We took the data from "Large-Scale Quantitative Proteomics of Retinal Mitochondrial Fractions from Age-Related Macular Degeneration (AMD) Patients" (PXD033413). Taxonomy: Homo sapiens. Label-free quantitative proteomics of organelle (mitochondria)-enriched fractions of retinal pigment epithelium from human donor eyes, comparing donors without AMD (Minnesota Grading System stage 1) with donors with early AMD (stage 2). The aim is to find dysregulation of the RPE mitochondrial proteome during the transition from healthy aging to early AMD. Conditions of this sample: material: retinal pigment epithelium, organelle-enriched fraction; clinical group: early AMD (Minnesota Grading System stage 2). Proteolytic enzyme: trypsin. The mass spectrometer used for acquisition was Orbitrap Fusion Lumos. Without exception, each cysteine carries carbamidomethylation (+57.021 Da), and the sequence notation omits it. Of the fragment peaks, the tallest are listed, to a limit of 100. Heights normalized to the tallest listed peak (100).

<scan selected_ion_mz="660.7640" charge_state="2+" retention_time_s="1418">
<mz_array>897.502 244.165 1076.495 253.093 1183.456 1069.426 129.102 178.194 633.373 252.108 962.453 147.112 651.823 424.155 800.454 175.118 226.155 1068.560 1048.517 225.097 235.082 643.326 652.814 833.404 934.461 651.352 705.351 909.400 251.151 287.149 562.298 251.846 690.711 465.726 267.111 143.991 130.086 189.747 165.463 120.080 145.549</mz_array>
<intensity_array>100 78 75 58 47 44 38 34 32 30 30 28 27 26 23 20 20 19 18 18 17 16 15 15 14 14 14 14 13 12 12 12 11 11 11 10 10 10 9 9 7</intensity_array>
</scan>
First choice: HNCMENSICR
Est. probability: 0.90
Other candidates: none in contention
PTMs: only the fixed ones | Elemental formula: C49H81N19O18S3 | Calculated monoisotopic mass: 1319.5169 Da | Error: -2.6 ppm | Share of listed intensity explained: 17% | Backbone bonds with an ion: 4 of 9 | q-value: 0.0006 | Precursor neutral mass: 1319.513 Da | Residues whose order the peaks leave open: M4-C9
Fragment matches: y1 at 175.118 | y7 at 909.400 | y8 at 1069.426 | y9 at 1183.456 | b2 at 252.108 | b2-NH3 at 235.082